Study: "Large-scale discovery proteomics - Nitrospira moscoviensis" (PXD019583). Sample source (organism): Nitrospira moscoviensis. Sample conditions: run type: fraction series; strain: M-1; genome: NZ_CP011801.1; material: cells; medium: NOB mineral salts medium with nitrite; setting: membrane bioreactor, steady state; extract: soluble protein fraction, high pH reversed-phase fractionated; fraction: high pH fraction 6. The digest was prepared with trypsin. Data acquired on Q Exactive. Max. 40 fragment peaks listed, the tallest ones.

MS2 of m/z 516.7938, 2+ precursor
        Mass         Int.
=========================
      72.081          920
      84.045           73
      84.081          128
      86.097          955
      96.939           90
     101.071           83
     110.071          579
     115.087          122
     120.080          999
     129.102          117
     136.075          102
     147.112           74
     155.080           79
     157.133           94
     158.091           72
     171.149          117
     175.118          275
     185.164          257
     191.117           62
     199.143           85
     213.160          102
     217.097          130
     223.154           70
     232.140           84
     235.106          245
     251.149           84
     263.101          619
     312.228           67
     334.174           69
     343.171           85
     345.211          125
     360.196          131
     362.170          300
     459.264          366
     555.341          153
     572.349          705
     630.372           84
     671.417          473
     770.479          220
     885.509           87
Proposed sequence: FDVVLVQGR [firm, 99%]
PTMs: none
Molecular formula: C47H77N13O13
Protein's organism: Nitrospira moscoviensis
Measured neutral mass: 1031.573 Da
Order not shown by the fragments: none
Explained peaks: 120.080 = imm. F, 86.097 = imm. L/I, 72.081 = imm. V, 572.349 = y5, 263.101 = b2, 671.417 = y6, 459.264 = y4, 362.170 = b3, 175.118 = y1, 185.164 = internal VL-CO, 235.106 = a2, 770.479 = y7, 360.196 = y3, 171.149 = internal VV-CO, 213.160 = internal VL, 885.509 = y8, 199.143 = internal VV, 343.171 = y3-NH3, 232.140 = y2, 101.071 = imm. Q, 84.045 = imm. Q-NH3, 158.091 = y1-NH3, 334.174 = a3, 312.228 = internal VVL